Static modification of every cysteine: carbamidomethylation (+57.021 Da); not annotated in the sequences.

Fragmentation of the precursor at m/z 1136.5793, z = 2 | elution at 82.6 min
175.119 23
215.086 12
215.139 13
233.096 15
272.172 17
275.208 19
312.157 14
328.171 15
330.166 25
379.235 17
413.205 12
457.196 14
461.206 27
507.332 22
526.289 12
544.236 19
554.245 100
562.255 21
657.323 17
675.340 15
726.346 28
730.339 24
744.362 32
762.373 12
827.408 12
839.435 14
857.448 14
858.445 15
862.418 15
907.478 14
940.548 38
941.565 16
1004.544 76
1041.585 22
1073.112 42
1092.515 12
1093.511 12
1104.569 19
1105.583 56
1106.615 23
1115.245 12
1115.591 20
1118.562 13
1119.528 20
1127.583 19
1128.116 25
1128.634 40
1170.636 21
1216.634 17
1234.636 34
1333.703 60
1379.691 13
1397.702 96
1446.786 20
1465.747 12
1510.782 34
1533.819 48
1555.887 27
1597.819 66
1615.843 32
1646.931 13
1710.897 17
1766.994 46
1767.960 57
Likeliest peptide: MTLDTLSIYETPSM(ox)GLLDKK (secure)
Modifications: oxidation on M14 | Error: +2.7 ppm | Cleavages seen: 10 of 19 | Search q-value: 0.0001
Fragment matches:
- y12, 1397.702
- y9, 1004.544
- y14, 1597.819
- y12-CH4SO, 1333.703
- y10, 1105.583
- y14-CH4SO, 1533.819
- y9-CH4SO, 940.548
- y13, 1510.782
- y11, 1234.636
- b7-H2O, 744.362
- b4, 461.206
- internal-TLD, 330.166
- y11-CH4SO, 1170.636
- b5, 562.255
- y13-CH4SO, 1446.786
- parent-H2O++, 1127.583
- y2, 275.208
- y15, 1710.897
- y11-H2O, 1216.634
- b6-H2O, 657.323
- b3-H2O, 328.171
- b8-H2O iso1, 858.445
- b6, 675.340
- b2, 233.096
- internal-TLD-H2O, 312.157
- b8-H2O, 857.448
- y12-H2O, 1379.691
- b7, 762.373
- b2-H2O, 215.086

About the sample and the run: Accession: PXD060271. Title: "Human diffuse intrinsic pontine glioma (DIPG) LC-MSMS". Sample source (organism): Homo sapiens. The proteins had been digested by trypsin. Peptides were fragmented with HCD and the spectra were recorded on Q Exactive HF.